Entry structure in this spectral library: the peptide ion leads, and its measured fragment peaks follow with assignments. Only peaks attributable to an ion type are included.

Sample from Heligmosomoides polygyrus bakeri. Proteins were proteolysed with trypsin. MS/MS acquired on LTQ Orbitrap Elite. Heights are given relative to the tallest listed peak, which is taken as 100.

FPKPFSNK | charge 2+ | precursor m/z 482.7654
<peaks>
592.309 100 <y5>
409.232 62 <y7^2>
129.101 53 <y1-H2O>
226.153 47 <internal-PK>
147.112 41 <y1>
120.080 38 <F immonium>
720.404 32 <y6>
817.453 30 <y7>
360.703 23 <y6^2>
245.128 19 <b2>
373.223 13 <b3>
400.712 11 <b7-H2O^2>
574.293 10 <y5-H2O>
348.187 8 <y3>
703.376 7 <y6-NH3>
474.257 6 <parent-NH3^2>
261.152 5 <y2>
352.193 5 <y6-NH3^2>
495.256 5 <y4>
446.202 5 <internal-PFSN>
355.213 3 <b3-H2O>
296.657 3 <y5^2>
</peaks>
Estimated confidence: 0.99

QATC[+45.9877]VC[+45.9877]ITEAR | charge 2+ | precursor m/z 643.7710
<peaks>
634.766 100 <parent-H2O^2>
738.327 88 <y6>
1087.439 58 <y9>
837.395 30 <y7>
986.392 29 <y8>
476.246 29 <y4>
172.107 27 <a2>
200.103 24 <b2>
589.331 22 <y5>
182.092 20 <b2-H2O>
284.127 20 <b3-NH3>
246.157 19 <y2>
433.122 16 <b4-NH3>
1158.477 11 <y10>
532.189 9 <b5-NH3>
301.151 8 <b3>
375.198 7 <y3>
101.071 6 <a1>
681.187 2 <b6-NH3>
350.123 2 <internal-TC[+45.9877]V>
1023.376 2 <b9-H2O>
</peaks>
Estimated confidence: 0.99

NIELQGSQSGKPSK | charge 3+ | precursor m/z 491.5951
<peaks>
200.139 100 <a2>
493.752 31 <y10-NH3^2>
331.198 27 <y3>
243.134 26 <internal-IE>
875.460 25 <y9>
623.327 25 <y12^2>
228.132 24 <b2>
215.139 22 <internal-IE-CO>
502.263 21 <y10^2>
614.321 20 <y12-H2O^2>
558.805 19 <y11^2>
147.112 14 <y1>
438.234 13 <y9^2>
230.149 13 <y4^2>
603.348 13 <y6>
357.177 10 <b3>
225.123 7 <internal-IE-H2O>
1003.518 7 <y10>
353.183 6 <internal-ELQ-H2O>
516.313 6 <y5>
818.438 5 <y8>
234.146 5 <y2>
731.407 4 <y7>
986.492 4 <y10-NH3>
714.382 3 <y7-NH3>
371.193 3 <internal-ELQ>
313.187 2 <y3-H2O>
401.206 2 <y8-NH3^2>
</peaks>
Estimated confidence: 0.99

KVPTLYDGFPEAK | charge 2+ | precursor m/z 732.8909
<peaks>
619.309 100 <y11^2>
129.101 66 <y1-H2O>
1237.610 62 <y11>
926.426 20 <y8>
444.246 18 <y4>
1039.510 16 <y9>
228.170 15 <b2>
199.109 12 <internal-PT>
1140.557 12 <y10>
648.336 11 <y6>
218.149 11 <y2>
763.363 10 <y7>
312.192 7 <internal-PTL>
294.181 6 <internal-PTL-H2O>
668.844 6 <y12^2>
171.112 6 <internal-PT-CO>
590.286 5 <internal-PTLYD>
147.112 4 <y1>
610.304 4 <y11-H2O^2>
1336.682 4 <y12>
475.258 3 <internal-PTLY>
1247.629 3 <b11>
1219.602 3 <y11-H2O>
723.888 2 <parent-H2O^2>
817.448 2 <b7>
1318.671 1 <b12>
511.361 1 <a5>
197.128 1 <internal-VP>
539.356 1 <b5>
215.139 1 <internal-TL>
</peaks>
Estimated confidence: 0.99

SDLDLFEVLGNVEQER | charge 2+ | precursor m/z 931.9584
<peaks>
831.396 100 <y7>
944.480 71 <y8>
431.179 63 <b4>
1172.590 45 <y10>
1319.660 41 <y11>
1043.549 39 <y9>
544.262 27 <b5>
820.374 18 <b7>
774.375 17 <y6>
561.264 15 <y4>
691.331 14 <b6>
516.266 14 <a5>
919.442 12 <b8>
203.066 12 <b2>
229.118 12 <internal-DL>
316.150 12 <b3>
413.168 10 <b4-H2O>
376.187 10 <internal-DLF>
660.334 8 <y5>
526.252 8 <b5-H2O>
304.161 7 <y2>
673.316 7 <b6-H2O>
344.146 6 <internal-DLD>
1432.742 6 <y12>
505.230 6 <internal-DLFE>
277.118 6 <internal-FE>
342.202 5 <internal-LDL>
489.272 5 <internal-LDLF>
390.203 5 <internal-LFE>
802.364 5 <b7-H2O>
457.230 4 <internal-DLDL>
201.123 4 <internal-DL-CO>
1547.770 4 <y13>
663.337 4 <a6>
814.374 4 <y7-NH3>
261.160 4 <internal-LF>
901.431 4 <b8-H2O>
1154.576 4 <y10-H2O>
1302.647 3 <b12>
927.457 3 <y8-NH3>
120.080 3 <F immonium>
792.380 3 <a7>
233.165 3 <internal-LF-CO>
1032.527 3 <b9>
298.143 2 <b3-H2O>
891.449 2 <a8>
</peaks>
Estimated confidence: 0.99